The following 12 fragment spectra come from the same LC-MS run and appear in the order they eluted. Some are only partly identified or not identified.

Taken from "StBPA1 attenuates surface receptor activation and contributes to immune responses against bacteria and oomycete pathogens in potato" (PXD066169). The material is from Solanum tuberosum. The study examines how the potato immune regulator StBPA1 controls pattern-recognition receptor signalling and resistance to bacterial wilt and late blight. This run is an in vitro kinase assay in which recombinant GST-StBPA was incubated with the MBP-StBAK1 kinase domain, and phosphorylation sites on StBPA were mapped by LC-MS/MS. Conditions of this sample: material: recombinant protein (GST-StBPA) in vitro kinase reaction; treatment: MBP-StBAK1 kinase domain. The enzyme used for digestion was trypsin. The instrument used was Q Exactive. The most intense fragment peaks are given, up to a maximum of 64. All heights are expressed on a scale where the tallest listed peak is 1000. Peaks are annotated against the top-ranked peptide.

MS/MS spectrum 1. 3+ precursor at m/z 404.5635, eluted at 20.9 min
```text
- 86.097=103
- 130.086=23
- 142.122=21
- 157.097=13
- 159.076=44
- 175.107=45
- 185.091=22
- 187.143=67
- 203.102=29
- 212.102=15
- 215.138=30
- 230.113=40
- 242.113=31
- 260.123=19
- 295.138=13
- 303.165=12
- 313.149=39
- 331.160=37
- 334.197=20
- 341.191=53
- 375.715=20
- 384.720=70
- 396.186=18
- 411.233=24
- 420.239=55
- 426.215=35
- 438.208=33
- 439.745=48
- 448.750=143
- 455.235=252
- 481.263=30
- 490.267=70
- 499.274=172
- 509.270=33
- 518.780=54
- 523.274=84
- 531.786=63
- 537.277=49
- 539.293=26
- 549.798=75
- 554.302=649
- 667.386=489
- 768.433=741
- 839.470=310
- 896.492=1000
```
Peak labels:
m/z 86.10: imm L/I
m/z 130.09: y1-NH3
m/z 159.08: int(TG)
m/z 175.11: int(TT-CO)
m/z 185.09: int(TT-H2O)
m/z 187.14: a2
m/z 203.10: int(TT)
m/z 212.10: int(TGA-H2O)
m/z 215.14: b2
m/z 230.11: int(TGA)
m/z 242.11: int(TTG-H2O)
m/z 260.12: int(TTG)
m/z 331.16: int(TTGA)
m/z 334.20: y5(2+)
m/z 341.19: y2
m/z 375.72: y6-H2O(2+)
m/z 384.72: y6(2+)
m/z 411.23: y7-H2O(2+)
m/z 420.24: y7(2+)
m/z 438.21: y3-NH3
m/z 439.75: y8-H2O(2+)
m/z 448.75: y8(2+)
m/z 455.24: y3
m/z 490.27: y9-H2O(2+)
m/z 499.27: y9(2+)
m/z 537.28: y4-NH3
m/z 549.80: y10(2+)
m/z 554.30: y4
m/z 667.39: y5
m/z 768.43: y6
m/z 839.47: y7
m/z 896.49: y8
Interpretation: ITTGATIVNH(cam)K
P(correct): 0.70
Precursor neutral mass: 1210.669 Da

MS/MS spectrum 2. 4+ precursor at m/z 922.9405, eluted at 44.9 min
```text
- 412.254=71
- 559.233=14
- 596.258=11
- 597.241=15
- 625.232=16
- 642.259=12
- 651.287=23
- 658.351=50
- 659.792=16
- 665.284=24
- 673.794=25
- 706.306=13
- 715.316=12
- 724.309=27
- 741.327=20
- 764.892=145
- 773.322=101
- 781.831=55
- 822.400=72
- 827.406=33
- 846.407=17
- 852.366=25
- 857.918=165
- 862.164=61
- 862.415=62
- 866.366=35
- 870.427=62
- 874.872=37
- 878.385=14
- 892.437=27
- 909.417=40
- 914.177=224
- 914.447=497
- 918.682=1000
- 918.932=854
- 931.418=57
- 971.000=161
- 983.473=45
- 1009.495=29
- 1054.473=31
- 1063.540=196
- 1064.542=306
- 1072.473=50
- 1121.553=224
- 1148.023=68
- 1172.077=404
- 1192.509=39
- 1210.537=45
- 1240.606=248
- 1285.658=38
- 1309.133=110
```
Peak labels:
m/z 596.26: b9-H2O(2+)
m/z 625.23: b5-NH3
m/z 642.26: b5
m/z 658.35: y6
m/z 665.28: b10-NH3(2+)
m/z 673.79: b10(2+)
m/z 715.32: b11-H2O(2+)
m/z 741.33: b6
m/z 764.89: y14(2+)
m/z 773.32: b12-NH3(2+)
m/z 781.83: b12(2+)
m/z 822.40: y15(2+)
m/z 827.41: y22(3+)
m/z 857.92: y16(2+)
m/z 862.16: y29(4+)
m/z 862.42: y29(4+) isotope
m/z 870.43: y8
m/z 874.87: b13(2+)
m/z 878.39: b7
m/z 918.68: parent-NH3(4+)
m/z 918.93: parent-NH3(4+) isotope
m/z 931.42: b14(2+)
m/z 971.00: y18(2+)
m/z 983.47: y25(3+)
m/z 1009.50: y9-NH3
m/z 1072.47: b8
m/z 1121.55: y20(2+)
m/z 1172.08: y21(2+)
m/z 1240.61: y22(2+)
m/z 1309.13: y23(2+)
Interpretation: QDFNHVHH(cam)HHTDWIIADSTSNIRPDELSGPR
P(correct): 0.40
Also possible: QDFNHVHHH(cam)HTDWIIADSTSNIRPDELSGPR [0.20]; QDFNHVH(cam)HHHTDWIIADSTSNIRPDELSGPR [0.10]; QDFNHVHHHH(cam)TDWIIADSTSNIRPDELSGPR [0.05]
The doubt is over which residue is modified.
Precursor neutral mass: 3687.733 Da

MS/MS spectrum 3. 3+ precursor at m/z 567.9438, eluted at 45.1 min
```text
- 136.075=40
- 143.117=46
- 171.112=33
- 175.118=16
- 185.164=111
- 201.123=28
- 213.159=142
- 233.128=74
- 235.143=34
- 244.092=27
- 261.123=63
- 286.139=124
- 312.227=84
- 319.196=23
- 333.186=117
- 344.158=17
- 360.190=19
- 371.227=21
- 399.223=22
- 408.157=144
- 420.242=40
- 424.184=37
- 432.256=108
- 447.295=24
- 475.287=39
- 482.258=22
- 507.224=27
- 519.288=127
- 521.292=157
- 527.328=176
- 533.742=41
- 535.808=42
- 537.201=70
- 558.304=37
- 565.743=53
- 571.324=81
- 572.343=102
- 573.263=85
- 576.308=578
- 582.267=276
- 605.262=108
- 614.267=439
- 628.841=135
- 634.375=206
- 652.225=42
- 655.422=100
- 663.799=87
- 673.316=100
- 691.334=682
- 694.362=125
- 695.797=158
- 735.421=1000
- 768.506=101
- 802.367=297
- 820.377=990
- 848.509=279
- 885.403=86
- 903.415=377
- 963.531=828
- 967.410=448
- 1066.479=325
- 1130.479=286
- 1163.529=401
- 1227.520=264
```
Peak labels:
m/z 136.08: imm Y
m/z 143.12: int(VA-CO)
m/z 171.11: int(VA)
m/z 175.12: y1
m/z 185.16: a2
m/z 213.16: b2
m/z 233.13: int(YP-CO)
m/z 261.12: int(YP)
m/z 312.23: b3
m/z 333.19: y3
m/z 360.19: int(VYP)
m/z 408.16: int(PYM(ox))
m/z 424.18: int(YPY)
m/z 432.26: y4
m/z 447.30: a4
m/z 475.29: b4
m/z 519.29: y5
m/z 533.74: y10-CH4SO(2+)
m/z 537.20: int(PYM(ox)E)
m/z 558.30: y6-H2O
m/z 565.74: y10(2+)
m/z 572.34: b5
m/z 576.31: y6
m/z 582.27: y11-CH4SO(2+)
m/z 605.26: y11-H2O(2+)
m/z 614.27: y11(2+)
m/z 652.23: int(PYM(ox)EN(deam))
m/z 663.80: y12-CH4SO(2+)
m/z 691.33: y7
m/z 695.80: y12(2+)
m/z 802.37: y8-H2O
m/z 820.38: y8
m/z 903.42: y9-CH4SO
m/z 967.41: y9
m/z 1066.48: y10-CH4SO
m/z 1130.48: y10
m/z 1163.53: y11-CH4SO
m/z 1227.52: y11
Interpretation: VLVYPYM(ox)EN(deam)GSVASR
P(correct): 0.99
Precursor mass error: +0.9 ppm; Intensity explained: 65%; Precursor neutral mass: 1700.810 Da; Residues the ladder does not order: V1-L2, A13-S14

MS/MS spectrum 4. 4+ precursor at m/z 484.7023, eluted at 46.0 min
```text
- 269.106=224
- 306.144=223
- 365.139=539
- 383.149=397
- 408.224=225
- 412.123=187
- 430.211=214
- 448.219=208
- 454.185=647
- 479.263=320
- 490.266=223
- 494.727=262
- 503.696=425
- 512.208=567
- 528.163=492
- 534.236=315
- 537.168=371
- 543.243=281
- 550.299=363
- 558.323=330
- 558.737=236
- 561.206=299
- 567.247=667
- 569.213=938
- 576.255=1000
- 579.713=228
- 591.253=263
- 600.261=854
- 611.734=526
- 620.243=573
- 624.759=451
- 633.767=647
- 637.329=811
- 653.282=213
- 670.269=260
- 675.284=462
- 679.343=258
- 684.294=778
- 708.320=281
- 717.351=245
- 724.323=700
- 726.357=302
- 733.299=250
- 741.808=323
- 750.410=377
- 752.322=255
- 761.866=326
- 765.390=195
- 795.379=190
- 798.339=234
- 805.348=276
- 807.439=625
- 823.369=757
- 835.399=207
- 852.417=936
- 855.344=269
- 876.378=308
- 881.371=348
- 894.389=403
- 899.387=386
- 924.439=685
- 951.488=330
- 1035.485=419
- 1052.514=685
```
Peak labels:
m/z 269.11: b2
m/z 365.14: b3-H2O
m/z 383.15: b3
m/z 408.22: y3
m/z 412.12: b7(2+)
m/z 454.19: b4
m/z 479.26: y4
m/z 528.16: b9-H2O(2+)
m/z 537.17: b9(2+)
m/z 550.30: y5
m/z 569.21: b5
m/z 624.76: y11-H2O(2+)
m/z 633.77: y11(2+)
m/z 670.27: b6
m/z 675.28: y12-H2O(2+)
m/z 679.34: y6
m/z 684.29: y12(2+)
m/z 733.30: y13-NH3(2+)
m/z 741.81: y13(2+)
Interpretation: HMNADTDYSIAEAAFNK and a calcium ion in place of two protons (+37.947 Da), position not fixed by the fragments
P(correct): 0.90
Precursor neutral mass: 1934.780 Da

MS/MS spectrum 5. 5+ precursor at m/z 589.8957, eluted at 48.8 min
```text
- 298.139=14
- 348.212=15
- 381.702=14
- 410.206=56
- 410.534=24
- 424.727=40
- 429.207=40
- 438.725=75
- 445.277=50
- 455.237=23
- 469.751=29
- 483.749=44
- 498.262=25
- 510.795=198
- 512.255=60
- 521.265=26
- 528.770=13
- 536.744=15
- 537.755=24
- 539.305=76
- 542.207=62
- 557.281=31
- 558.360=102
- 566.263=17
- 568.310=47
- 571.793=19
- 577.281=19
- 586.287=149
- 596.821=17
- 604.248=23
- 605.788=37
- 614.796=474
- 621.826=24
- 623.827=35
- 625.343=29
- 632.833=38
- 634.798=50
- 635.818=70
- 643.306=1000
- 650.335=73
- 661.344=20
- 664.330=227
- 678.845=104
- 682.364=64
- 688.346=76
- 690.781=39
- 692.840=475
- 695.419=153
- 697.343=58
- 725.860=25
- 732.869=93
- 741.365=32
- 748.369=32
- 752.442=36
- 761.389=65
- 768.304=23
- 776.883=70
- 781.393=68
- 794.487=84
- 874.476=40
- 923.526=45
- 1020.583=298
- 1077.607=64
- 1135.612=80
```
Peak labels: none made
Interpretation: unknown
Precursor neutral mass: 2944.442 Da

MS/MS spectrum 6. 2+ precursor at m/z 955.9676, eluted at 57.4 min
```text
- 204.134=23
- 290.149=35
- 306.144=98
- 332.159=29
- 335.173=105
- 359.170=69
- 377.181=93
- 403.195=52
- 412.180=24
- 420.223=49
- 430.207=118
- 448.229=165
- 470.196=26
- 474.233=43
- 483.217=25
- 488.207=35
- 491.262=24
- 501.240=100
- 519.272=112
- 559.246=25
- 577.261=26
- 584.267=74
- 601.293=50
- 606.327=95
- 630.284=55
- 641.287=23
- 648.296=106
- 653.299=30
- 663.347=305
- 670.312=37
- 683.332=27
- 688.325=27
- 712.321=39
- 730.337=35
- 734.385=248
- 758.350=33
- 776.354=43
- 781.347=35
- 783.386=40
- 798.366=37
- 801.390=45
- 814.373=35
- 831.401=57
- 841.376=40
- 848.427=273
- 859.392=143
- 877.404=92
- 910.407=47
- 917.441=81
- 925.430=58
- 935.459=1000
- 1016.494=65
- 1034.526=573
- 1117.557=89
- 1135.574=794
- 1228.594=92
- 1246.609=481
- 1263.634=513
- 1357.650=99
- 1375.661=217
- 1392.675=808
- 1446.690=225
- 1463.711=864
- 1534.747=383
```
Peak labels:
m/z 204.13: y1
m/z 290.15: int(AFA)
m/z 306.14: b3
m/z 335.17: y2
m/z 359.17: b4-H2O
m/z 377.18: b4
m/z 430.21: b5-H2O
m/z 501.24: b6-H2O
m/z 606.33: y5
m/z 630.28: b7-H2O
m/z 648.30: b7
m/z 663.35: y6
m/z 688.33: y13-NH3(2+)
m/z 734.39: y7
m/z 758.35: b8-H2O
m/z 776.35: b8
m/z 831.40: y8-NH3
m/z 848.43: y8
m/z 859.39: b9-H2O
m/z 877.40: b9
m/z 917.44: y9-H2O
m/z 935.46: y9
m/z 1034.53: y10
m/z 1117.56: y11-H2O
m/z 1135.57: y11
m/z 1246.61: y12-NH3
m/z 1263.63: y12
m/z 1392.68: y13
m/z 1446.69: y14-NH3
m/z 1463.71: y14
m/z 1534.75: y15
Interpretation: SAFAAAEQTVSNAGSAIMK(cam)
P(correct): 0.50
Also possible: SAFAAAEQTVSNAGSAIM(cam)K [0.25]
The doubt is over which residue is modified.
Precursor neutral mass: 1909.921 Da

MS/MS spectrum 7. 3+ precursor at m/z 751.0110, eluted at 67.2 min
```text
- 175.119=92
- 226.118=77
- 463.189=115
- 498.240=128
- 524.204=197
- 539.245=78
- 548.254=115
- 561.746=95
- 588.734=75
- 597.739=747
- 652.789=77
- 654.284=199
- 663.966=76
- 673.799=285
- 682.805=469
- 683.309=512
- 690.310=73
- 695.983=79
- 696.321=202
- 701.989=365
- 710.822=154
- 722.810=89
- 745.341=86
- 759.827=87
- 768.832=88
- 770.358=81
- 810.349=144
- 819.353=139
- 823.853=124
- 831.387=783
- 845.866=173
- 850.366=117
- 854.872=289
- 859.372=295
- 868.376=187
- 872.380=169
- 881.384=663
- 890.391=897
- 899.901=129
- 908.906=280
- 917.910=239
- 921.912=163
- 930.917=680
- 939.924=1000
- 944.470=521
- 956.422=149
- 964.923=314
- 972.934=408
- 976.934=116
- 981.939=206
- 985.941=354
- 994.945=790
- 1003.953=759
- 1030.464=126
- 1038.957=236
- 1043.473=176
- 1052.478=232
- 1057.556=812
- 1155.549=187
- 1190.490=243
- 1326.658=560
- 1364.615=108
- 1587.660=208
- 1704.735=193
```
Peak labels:
m/z 175.12: y1
m/z 226.12: int(PQ)
m/z 498.24: y4
m/z 673.80: y11-H2O(2+)
m/z 682.81: y11(2+)
m/z 683.31: y11(2+) isotope
m/z 701.99: y19(3+)
m/z 745.34: parent-NH3(3+)
m/z 759.83: y13-H2O(2+)
m/z 768.83: y13(2+)
m/z 810.35: y14-H2O(2+)
m/z 819.35: y14(2+)
m/z 831.39: y6
m/z 845.87: y15-H2O(2+)
m/z 854.87: y15(2+)
m/z 881.38: y16-H2O(2+)
m/z 890.39: y16(2+)
m/z 930.92: y17-H2O(2+)
m/z 939.92: y17(2+)
m/z 944.47: y7
m/z 972.93: b18-NH3(2+)
m/z 994.95: y18-H2O(2+)
m/z 1003.95: y18(2+)
m/z 1038.96: b19(2+)
m/z 1043.47: y19-H2O(2+)
m/z 1052.48: y19(2+)
m/z 1057.56: y8
m/z 1364.62: y11
Interpretation: FPQVAATGDGPDIIFWAHDR and a calcium ion in place of two protons (+37.947 Da), position not fixed by the fragments
P(correct): 0.90
Precursor neutral mass: 2250.011 Da

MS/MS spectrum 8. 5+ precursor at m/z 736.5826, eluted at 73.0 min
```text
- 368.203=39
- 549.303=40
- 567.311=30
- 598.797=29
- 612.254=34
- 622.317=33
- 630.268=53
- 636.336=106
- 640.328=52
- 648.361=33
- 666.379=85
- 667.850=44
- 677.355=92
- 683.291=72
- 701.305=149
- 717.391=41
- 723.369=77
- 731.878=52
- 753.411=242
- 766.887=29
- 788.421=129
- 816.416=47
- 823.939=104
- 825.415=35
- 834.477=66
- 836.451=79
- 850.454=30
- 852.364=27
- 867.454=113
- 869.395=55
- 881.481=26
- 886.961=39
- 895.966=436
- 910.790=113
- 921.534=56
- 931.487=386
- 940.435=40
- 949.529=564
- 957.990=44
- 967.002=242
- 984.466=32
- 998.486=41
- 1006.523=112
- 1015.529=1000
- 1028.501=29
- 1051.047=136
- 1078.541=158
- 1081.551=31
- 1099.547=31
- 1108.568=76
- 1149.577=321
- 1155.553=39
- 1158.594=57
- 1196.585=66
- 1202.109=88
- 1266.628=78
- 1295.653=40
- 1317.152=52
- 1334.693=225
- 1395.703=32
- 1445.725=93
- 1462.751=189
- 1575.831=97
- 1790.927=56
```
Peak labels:
m/z 368.20: y7(2+)
m/z 549.30: y5
m/z 567.31: b6
m/z 630.27: int(PTESTN)
m/z 636.34: y6
m/z 666.38: b7
m/z 667.85: y12(2+)
m/z 677.36: y20(3+)
m/z 717.39: y7-H2O
m/z 723.37: y13-NH3(2+)
m/z 731.88: y13(2+)
m/z 753.41: b8
m/z 788.42: y14(2+)
m/z 823.94: y15(2+)
m/z 834.48: y8
m/z 867.45: y16(2+)
m/z 886.96: y17-H2O(2+)
m/z 895.97: y17(2+)
m/z 910.79: y27(3+)
m/z 921.53: a10
m/z 931.49: y18(2+)
m/z 949.53: b10
m/z 957.99: y19-H2O(2+)
m/z 967.00: y19(2+)
m/z 1006.52: y20-H2O(2+)
m/z 1015.53: y20(2+)
m/z 1051.05: y21(2+)
m/z 1078.54: y10
m/z 1099.55: y22-NH3(2+)
m/z 1149.58: y11
m/z 1158.59: y23(2+)
m/z 1202.11: y24(2+)
m/z 1266.63: y25(2+)
m/z 1317.15: y26(2+)
m/z 1334.69: y12
m/z 1445.73: y13-NH3
m/z 1462.75: y13
m/z 1575.83: y14
m/z 1790.93: y17
Interpretation: LPPTASVSPVPTESTNAPAAGSAIQK(cam)AEDVVSSMLAK
P(correct): 0.75
Precursor neutral mass: 3677.877 Da

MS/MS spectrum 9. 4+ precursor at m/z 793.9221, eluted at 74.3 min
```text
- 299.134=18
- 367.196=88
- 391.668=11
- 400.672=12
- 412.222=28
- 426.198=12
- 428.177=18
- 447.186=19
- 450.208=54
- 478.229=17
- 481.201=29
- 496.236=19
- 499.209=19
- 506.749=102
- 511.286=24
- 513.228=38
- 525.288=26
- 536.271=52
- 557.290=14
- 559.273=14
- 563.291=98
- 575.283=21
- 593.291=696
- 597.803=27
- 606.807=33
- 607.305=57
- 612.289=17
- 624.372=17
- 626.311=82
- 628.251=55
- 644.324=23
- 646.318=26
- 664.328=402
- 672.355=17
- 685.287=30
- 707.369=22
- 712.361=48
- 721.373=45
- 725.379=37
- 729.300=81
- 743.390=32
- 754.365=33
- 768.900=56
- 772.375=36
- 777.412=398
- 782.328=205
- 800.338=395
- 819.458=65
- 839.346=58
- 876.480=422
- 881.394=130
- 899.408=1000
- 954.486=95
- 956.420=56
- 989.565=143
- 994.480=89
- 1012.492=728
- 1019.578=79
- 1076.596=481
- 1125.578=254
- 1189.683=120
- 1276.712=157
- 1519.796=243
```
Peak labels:
m/z 367.20: y2
m/z 428.18: b4
m/z 478.23: y3-H2O
m/z 481.20: b5-H2O
m/z 496.24: y3
m/z 499.21: b5
m/z 513.23: int(PQSAE)
m/z 575.28: y4-H2O
m/z 593.29: y4
m/z 628.25: b6
m/z 646.32: y5-H2O
m/z 664.33: y5
m/z 729.30: b7
m/z 777.41: y6
m/z 782.33: b8-H2O
m/z 800.34: b8
m/z 876.48: y7
m/z 881.39: b9-H2O
m/z 899.41: b9
m/z 989.57: y8
m/z 994.48: b10-H2O
m/z 1012.49: b10
m/z 1076.60: y9
m/z 1125.58: b11
m/z 1189.68: y10
m/z 1276.71: y11
m/z 1519.80: y13
Interpretation: DPQSAETAVLLSGATIVDQSISIVLAPEYK(cam)
P(correct): 0.60
Also possible: DPQSAETAVLLSGATIVDQSISIVLAPE(cam)YK [0.10]
The doubt is over which residue is modified.
Precursor neutral mass: 3171.659 Da

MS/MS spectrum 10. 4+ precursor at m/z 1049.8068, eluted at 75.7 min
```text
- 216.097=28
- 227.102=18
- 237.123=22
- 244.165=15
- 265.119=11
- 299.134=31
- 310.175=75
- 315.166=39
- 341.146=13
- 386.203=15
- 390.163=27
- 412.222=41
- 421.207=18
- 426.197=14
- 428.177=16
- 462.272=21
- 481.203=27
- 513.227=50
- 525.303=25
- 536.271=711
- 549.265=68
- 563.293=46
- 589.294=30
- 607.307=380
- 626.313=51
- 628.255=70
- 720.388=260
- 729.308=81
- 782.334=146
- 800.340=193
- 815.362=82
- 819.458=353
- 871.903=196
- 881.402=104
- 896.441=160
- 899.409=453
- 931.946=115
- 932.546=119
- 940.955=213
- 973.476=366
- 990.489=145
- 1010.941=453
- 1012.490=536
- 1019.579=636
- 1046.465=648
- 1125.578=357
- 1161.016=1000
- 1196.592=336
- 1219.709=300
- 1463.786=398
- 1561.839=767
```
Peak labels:
m/z 216.10: b2
m/z 227.10: int(PE)
m/z 310.18: y2
m/z 315.17: b3
m/z 341.15: int(DPQ)
m/z 386.20: b4
m/z 390.16: int(PEY)
m/z 421.21: y3-H2O
m/z 428.18: int(DPQS)
m/z 513.23: int(PQSAE)
m/z 536.27: y4
m/z 549.27: b5
m/z 589.29: y5-H2O
m/z 607.31: y5
m/z 720.39: y6
m/z 819.46: y7
m/z 896.44: b8
m/z 931.95: b17-H2O(2+)
m/z 932.55: y8
m/z 940.96: b17(2+)
m/z 990.49: b18(2+)
m/z 1019.58: y9
m/z 1196.59: b10
m/z 1561.84: y14
Interpretation: SQVAYVTFK(cam)DPQSAETAVLLSGATIVDQSISIVLAPEYK
P(correct): 0.30
Also possible: SQVAYVTFKD(cam)PQSAETAVLLSGATIVDQSISIVLAPEYK [0.05]
The doubt is over which residue is modified.
Precursor neutral mass: 4195.198 Da

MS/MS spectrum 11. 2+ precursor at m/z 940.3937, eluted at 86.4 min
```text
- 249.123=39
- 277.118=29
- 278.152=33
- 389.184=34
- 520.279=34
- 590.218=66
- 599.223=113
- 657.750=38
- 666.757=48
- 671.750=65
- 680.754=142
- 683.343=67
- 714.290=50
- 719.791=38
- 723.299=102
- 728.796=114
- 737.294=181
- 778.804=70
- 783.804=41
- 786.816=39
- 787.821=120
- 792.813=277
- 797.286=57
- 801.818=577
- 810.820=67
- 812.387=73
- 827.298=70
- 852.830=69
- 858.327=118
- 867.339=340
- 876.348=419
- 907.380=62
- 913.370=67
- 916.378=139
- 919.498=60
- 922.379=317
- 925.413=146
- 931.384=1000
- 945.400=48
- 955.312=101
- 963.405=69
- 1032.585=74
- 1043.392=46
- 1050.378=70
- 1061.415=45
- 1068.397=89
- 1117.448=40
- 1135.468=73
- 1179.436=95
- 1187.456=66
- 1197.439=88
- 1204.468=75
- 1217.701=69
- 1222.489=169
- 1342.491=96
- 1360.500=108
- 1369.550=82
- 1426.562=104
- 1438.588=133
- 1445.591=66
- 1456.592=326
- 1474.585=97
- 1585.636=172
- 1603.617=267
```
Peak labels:
m/z 249.12: a2
m/z 277.12: b2
m/z 278.15: y2
m/z 389.18: y3-H2O
m/z 520.28: y4
m/z 683.34: y5
m/z 719.79: y12-H2O(2+)
m/z 728.80: y12(2+)
m/z 812.39: y6
m/z 931.38: parent-H2O(2+)
m/z 955.31: b8
m/z 1050.38: b9-H2O
m/z 1061.42: y8-NH3
m/z 1068.40: b9
m/z 1117.45: y9-H2O
m/z 1135.47: y9
m/z 1179.44: b10-H2O
m/z 1197.44: b10
m/z 1222.49: y10
m/z 1342.49: b11-H2O
m/z 1360.50: b11
m/z 1369.55: y11
m/z 1438.59: y12-H2O
m/z 1456.59: y12
m/z 1585.64: y13-H2O
Interpretation: EFFSFSGDIEYLEMK with a calcium ion in place of two protons (+37.947 Da); the site is not settled
P(correct): 0.90
Precursor neutral mass: 1878.773 Da

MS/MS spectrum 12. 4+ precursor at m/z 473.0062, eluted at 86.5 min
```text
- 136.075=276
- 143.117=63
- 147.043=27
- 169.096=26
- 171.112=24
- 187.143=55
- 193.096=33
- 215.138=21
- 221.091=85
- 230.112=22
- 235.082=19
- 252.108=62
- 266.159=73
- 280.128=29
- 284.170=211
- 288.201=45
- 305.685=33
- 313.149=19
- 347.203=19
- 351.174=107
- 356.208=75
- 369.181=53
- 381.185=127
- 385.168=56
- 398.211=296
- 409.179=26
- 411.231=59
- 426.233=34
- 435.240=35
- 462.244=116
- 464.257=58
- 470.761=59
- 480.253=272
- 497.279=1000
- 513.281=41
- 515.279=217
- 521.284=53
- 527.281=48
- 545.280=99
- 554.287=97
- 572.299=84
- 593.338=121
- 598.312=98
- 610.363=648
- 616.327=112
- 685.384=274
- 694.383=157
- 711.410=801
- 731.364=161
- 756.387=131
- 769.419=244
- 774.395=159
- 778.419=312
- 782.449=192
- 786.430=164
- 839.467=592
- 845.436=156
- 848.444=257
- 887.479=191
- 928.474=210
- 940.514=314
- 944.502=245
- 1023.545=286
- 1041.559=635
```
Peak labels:
m/z 136.08: imm Y
m/z 143.12: int(GL-CO)
m/z 171.11: int(GL)
m/z 187.14: int(IT-CO)
m/z 193.10: a2
m/z 215.14: int(IT)
m/z 221.09: b2
m/z 230.11: int(TGA)
m/z 252.11: int(NH)
m/z 266.16: y2-H2O
m/z 284.17: y2
m/z 305.69: y5(2+)
m/z 347.20: y6-H2O(2+)
m/z 351.17: int(VNH)
m/z 356.21: y6(2+)
m/z 381.19: y3-NH3
m/z 398.21: y3
m/z 411.23: y8-H2O(2+)
m/z 462.24: y9-NH3(2+)
m/z 464.26: int(IVNH)
m/z 470.76: y9(2+)
m/z 480.25: y4-NH3
m/z 497.28: y4
m/z 515.28: int(LSEK(cam))
m/z 521.28: y10(2+)
m/z 545.28: b10-H2O(2+)
m/z 554.29: b10(2+)
m/z 593.34: y5-NH3
m/z 610.36: y5
m/z 694.38: y6-NH3
m/z 711.41: y6
m/z 769.42: y14-H2O(2+)
m/z 778.42: y14(2+)
m/z 782.45: y7
m/z 839.47: y8
m/z 848.44: b7
m/z 940.51: y9
m/z 1023.55: y10-H2O
m/z 1041.56: y10
Interpretation: YGLSEK(cam)ITTGATIVNHK
P(correct): 0.35
Also possible: YGLSE(cam)KITTGATIVNHK [0.05]
The doubt is over which residue is modified.
Precursor neutral mass: 1887.996 Da